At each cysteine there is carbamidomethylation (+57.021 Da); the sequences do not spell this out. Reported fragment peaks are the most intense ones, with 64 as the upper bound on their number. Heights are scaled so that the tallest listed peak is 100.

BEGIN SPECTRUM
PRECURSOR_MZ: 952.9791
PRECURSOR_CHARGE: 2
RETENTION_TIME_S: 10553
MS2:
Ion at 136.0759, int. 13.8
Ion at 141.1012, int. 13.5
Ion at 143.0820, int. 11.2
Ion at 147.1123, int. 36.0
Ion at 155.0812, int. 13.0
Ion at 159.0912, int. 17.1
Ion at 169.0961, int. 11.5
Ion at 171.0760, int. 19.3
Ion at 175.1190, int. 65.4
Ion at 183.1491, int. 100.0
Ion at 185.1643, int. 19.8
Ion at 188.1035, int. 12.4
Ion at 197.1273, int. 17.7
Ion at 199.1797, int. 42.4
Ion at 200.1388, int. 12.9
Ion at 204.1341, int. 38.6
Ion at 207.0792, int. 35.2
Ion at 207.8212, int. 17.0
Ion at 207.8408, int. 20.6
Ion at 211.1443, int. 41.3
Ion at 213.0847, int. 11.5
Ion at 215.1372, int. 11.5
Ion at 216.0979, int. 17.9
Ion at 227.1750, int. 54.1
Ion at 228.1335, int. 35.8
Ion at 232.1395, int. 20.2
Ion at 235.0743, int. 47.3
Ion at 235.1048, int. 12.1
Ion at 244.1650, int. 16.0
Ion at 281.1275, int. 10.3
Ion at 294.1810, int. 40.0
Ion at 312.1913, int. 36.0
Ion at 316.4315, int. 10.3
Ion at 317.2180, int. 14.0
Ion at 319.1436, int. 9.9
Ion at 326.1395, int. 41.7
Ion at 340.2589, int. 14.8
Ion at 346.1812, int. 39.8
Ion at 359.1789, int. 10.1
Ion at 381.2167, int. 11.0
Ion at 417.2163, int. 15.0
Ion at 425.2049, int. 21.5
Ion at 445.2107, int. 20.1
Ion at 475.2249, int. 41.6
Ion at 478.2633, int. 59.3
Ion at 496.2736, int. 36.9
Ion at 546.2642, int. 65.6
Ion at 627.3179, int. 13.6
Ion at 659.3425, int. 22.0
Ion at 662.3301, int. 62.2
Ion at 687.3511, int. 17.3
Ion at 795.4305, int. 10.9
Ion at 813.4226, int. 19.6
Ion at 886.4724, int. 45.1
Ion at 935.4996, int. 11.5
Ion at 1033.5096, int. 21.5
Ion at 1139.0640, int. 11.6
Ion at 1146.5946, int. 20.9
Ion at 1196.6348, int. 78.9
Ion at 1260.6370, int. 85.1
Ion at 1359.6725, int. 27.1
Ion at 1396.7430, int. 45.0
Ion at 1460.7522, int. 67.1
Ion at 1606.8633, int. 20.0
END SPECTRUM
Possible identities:
1. M[Oxidation]SPITVNLM[Oxidation]NLLAENGR, probability 0.50
2. M[Oxidation]SPLTVNLM[Oxidation]NLLAENGR, probability 0.50
These differ only by I and L, which have the same mass.
Peaks accounted for, assuming the first: 171.08 is b2-CH4SO; 175.12 is y1; 207.08 is a2; 232.14 is y2; 235.07 is b2; 294.18 is PIT-H2O internal; 312.19 is PIT internal; 346.18 is y3; 417.22 is a4; 445.21 is b4; 475.22 is y4; 546.26 is b5; 627.32 is b6-H2O; 659.34 is y6; 886.47 is y8; 1033.51 is y9; 1146.59 is y10; 1196.63 is y11-CH4SO; 1260.64 is y11; 1396.74 is y13-CH4SO; 1460.75 is y13

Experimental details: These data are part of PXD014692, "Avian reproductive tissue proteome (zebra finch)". Sample origin: Taeniopygia guttata. Sample conditions: run type: fraction series; extract: RIPA buffer protein extract, SDS-PAGE in-gel tryptic digest. The protease used was trypsin. Note that the data were acquired on Q Exactive with HCD fragmentation.